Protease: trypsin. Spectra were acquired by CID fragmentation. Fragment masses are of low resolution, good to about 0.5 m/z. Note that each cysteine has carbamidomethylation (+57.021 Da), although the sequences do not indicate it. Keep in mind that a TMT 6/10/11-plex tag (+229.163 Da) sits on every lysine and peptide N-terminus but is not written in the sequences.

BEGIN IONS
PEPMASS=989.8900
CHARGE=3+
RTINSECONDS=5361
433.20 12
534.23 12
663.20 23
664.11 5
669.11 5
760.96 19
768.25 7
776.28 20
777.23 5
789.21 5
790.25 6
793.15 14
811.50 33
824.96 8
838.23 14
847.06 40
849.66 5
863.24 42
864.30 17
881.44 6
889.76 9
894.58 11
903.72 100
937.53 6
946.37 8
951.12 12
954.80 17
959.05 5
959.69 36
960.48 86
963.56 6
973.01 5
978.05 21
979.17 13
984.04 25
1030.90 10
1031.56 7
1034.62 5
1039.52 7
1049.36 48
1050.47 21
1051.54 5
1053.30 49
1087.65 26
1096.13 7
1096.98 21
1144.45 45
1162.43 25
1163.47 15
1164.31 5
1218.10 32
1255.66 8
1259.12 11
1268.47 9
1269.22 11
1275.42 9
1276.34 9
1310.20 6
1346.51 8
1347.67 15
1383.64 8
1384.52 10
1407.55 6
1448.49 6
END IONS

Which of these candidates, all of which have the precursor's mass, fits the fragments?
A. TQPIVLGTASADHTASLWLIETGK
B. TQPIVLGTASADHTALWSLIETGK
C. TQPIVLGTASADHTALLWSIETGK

TQPIVLGTASADHTALLWSIETGK, option C.

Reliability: very strong
What each peak is:
ion	m/z
b16++	903.72
b17++	960.48
b18++	1053.30
y7+	1049.36
y6+	863.24
b15++	847.06
b14++	811.50
b21++	1218.10
b19-H2O++	1087.65
y8+	1162.43
p-H2O+++	984.04
y4+	663.20
y7+ M+1	1050.47
b19++	1096.98
y5+	776.28
b13++	760.96
y6+ M+1	864.30
y8+ M+1	1163.47
b15-NH3++ or b15-H2O++	838.23
y12++	793.15
y3+	534.23
y2+	433.20
b22-H2O++	1259.12
b11+ or b22++	1268.47
y9+	1275.42
y9+ M+1	1276.34
y22++	1255.66
y10+	1346.51
b12+	1383.64
b8+	1039.52
b5+	768.25
b6+	881.44
y23-H2O++	1310.20
y5+ M+1	777.23
y4+ M+1	664.11
b4+	669.11